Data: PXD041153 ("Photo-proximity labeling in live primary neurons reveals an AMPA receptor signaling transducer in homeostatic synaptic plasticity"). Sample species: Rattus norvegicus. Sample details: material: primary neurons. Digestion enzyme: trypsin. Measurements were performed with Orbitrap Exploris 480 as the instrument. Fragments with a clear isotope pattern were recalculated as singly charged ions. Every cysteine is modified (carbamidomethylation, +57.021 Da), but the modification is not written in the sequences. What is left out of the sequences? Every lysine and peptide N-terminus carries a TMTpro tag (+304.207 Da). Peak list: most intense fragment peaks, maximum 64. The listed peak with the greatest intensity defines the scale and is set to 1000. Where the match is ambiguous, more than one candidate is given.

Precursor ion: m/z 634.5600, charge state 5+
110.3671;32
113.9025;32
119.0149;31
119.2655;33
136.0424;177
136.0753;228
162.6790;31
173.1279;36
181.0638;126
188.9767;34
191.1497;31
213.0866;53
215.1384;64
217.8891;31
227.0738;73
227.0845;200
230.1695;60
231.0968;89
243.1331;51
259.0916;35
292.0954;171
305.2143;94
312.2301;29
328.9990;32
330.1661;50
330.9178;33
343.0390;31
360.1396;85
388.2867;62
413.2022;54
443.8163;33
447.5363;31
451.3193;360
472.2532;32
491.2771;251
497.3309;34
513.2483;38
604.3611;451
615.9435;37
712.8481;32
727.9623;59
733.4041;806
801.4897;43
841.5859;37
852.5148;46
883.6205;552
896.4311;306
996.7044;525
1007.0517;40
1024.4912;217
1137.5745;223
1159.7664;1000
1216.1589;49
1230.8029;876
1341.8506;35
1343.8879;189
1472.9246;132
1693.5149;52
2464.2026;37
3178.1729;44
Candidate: ADLEM[Dioxidation]QIESLTEELAYLKK
Est. probability: 0.90
Modified residues: dioxidation on M5 | Elemental formula: C122[13C]21H237N25[15N]6O45S | Explained intensity: 80% | Precursor neutral mass: 3167.764 Da
Identified fragments:
136.0753 imm. Y
213.0866 internal TE-H2O
215.1384 internal LT
231.0968 internal TE
243.1331 internal LE
259.0916 internal EE
292.0954 internal M[Dioxidation]Q
305.2143 intact tag
330.1661 internal IES
360.1396 internal TEE
451.3193 y1
491.2771 b2
604.3611 b3
727.9623 y7-H2O++
733.4041 b4
801.4897 y8++
883.6205 y2
896.4311 b5
996.7044 y3
1024.4912 b6
1137.5745 b7
1159.7664 y4
1230.8029 y5
1343.8879 y6
1472.9246 y7